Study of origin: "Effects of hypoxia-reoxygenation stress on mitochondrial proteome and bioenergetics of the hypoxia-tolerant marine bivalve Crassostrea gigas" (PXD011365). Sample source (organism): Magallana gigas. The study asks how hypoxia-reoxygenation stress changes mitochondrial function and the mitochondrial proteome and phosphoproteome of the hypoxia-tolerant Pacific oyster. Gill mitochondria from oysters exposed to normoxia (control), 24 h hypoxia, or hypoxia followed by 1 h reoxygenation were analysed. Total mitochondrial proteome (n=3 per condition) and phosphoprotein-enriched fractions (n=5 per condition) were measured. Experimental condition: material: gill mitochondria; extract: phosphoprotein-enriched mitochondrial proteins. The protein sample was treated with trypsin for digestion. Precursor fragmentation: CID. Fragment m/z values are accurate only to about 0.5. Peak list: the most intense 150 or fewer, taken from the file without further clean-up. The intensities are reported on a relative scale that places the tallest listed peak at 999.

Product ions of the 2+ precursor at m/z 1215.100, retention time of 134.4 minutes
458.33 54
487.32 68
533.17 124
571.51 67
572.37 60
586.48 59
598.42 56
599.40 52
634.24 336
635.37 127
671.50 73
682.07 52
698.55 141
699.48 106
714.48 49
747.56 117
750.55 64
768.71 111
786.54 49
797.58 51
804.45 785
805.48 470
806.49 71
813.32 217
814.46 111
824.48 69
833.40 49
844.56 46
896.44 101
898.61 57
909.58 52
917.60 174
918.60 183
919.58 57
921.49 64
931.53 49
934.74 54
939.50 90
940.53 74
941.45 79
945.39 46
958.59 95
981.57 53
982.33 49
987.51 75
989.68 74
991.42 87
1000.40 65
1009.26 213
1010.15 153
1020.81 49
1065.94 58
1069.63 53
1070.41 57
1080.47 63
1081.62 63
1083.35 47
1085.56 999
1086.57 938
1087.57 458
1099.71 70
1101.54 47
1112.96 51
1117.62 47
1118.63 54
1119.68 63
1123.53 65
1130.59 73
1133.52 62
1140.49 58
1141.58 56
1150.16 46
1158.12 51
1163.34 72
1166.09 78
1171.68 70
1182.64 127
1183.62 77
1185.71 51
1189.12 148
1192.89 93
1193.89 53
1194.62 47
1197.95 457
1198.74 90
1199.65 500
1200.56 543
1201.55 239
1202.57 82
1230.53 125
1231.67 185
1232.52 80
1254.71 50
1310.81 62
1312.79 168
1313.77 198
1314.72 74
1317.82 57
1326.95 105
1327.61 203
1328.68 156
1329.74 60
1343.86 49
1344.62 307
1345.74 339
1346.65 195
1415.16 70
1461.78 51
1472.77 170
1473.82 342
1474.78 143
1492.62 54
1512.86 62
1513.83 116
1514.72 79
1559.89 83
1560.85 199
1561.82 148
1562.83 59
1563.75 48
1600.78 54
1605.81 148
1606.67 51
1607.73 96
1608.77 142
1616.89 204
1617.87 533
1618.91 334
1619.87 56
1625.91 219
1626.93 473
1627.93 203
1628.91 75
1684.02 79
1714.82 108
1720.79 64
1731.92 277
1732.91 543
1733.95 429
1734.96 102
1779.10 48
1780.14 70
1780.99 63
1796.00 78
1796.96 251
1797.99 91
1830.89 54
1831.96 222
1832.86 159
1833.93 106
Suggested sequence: IGEIWVDGSC[Carbamidomethyl]INPALGLTEEQK
Chance of being right: 99%
Mods: carbamidomethylation on C10 | Bond coverage: 14 of 21 | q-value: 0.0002 | Residues whose order the peaks leave open: I1-I4, P13-A14, E19-K22
Ions assigned:
  533.17 y4
  634.24 y5
  747.56 y6
  804.45 y7
  917.60 y8
  1085.56 y10
  1199.65 y11
  1312.79 y12
  1472.77 y13
  1559.89 y14
  1616.89 y15
  1731.92 y16
  1830.89 y17
  1009.26 y18²⁺
  698.55 b6
  813.32 b7
  1117.62 b10
  1230.53 b11
  1344.62 b12
  1512.86 b14
  1625.91 b15
  1796.00 b17
  1182.64 y11-NH3
  1714.82 y16-NH3
  939.50 b9-H2O
  1327.61 b12-NH3
  1607.73 b15-H2O
  1608.77 b15-NH3
  635.37 y5+i
  805.48 y7+i
  814.46 b7+i
  1183.62 y11-NH3+i
  1328.68 b12-NH3+i